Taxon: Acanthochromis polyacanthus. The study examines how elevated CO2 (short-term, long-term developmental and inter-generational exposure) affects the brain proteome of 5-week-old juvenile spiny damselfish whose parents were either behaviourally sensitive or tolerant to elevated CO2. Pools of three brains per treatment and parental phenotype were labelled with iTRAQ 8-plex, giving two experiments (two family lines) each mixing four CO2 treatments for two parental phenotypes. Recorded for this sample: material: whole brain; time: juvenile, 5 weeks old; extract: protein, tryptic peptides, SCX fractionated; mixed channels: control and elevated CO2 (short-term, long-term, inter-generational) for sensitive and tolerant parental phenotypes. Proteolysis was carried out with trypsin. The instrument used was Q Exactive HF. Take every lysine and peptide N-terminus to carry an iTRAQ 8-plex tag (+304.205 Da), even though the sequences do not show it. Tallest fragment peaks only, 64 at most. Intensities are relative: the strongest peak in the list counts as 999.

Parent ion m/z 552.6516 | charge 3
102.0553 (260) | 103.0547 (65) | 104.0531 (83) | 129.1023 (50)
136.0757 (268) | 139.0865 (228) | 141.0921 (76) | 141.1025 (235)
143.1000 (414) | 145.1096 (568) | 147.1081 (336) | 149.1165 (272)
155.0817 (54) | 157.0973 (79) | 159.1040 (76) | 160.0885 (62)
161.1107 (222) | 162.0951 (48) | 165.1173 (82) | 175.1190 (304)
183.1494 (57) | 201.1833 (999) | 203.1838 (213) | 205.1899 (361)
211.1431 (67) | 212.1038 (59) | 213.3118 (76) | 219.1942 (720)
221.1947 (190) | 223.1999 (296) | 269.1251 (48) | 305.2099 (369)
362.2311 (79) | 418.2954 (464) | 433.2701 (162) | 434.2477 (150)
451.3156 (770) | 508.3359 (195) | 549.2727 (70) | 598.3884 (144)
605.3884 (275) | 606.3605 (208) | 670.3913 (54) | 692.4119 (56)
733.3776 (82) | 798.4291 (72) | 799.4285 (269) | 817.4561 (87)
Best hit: IMGPNFSPGK
Match probability: 0.99
Modifications: only the fixed ones; Calculated mass: 1654.9326 Da; Error: +0.2 ppm; Share of listed intensity explained: 27%; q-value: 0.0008
Identified fragments:
451.32,y1
508.34,y2
605.39,y3
692.41,y4
418.30,b1
606.36,b3
817.46,b5
799.43,b5-H2O
269.13,GPN internal
104.05,imm(M)
305.21,intact tag